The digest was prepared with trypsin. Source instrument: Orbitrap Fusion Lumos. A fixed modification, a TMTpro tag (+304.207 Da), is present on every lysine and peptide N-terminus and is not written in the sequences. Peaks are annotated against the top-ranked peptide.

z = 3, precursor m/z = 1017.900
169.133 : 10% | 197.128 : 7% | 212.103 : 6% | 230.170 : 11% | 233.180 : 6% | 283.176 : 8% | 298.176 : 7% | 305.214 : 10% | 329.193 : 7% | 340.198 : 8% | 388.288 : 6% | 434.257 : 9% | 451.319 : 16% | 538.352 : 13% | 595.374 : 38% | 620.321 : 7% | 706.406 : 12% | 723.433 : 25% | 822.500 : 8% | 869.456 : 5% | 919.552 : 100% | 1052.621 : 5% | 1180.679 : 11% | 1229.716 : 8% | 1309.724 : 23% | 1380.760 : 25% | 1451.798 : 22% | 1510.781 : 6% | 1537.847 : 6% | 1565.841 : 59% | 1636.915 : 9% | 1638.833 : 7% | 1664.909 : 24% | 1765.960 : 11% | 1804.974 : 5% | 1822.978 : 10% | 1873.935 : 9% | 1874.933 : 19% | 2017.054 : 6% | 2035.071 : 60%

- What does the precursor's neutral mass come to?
  3050.678 Da, from (m/z − 1.00728) × 3.

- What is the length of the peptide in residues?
  Peptide length = 23 residues.

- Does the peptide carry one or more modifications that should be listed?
  No, none.

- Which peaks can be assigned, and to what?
  451.319: y1 | 538.352: y2 | 595.374: y3 | 723.433: y4 | 822.500: y5 | 919.552: y6 | 1229.716: y10 | 434.257: b1 | 620.321: b3 | 1052.621: b4 | 1180.679: b6 | 1309.724: b7 | 1380.760: b8 | 1451.798: b9 | 1565.841: b10 | 1664.909: b11 | 1765.960: b12 | 1822.978: b13 | 706.406: y4-NH3 | 1804.974: b13-H2O | 2017.054: b16-NH3 | 1537.847: a10 | 1636.915: a11 | 169.133: int VP-CO | 197.128: int VP | 212.103: int GPG | 305.214: tag ion

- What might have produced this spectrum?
  EGEKGAEAANVTGPGGVPVQGSK 0.99

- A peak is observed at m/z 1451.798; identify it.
  You are looking at b9 at m/z 1451.798, which corresponds to the first 9 residues (EGEKGAEAA), charge 1+.

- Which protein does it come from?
  Y-box-binding protein 1 (Ybx1, P62960), residues 113 to 135.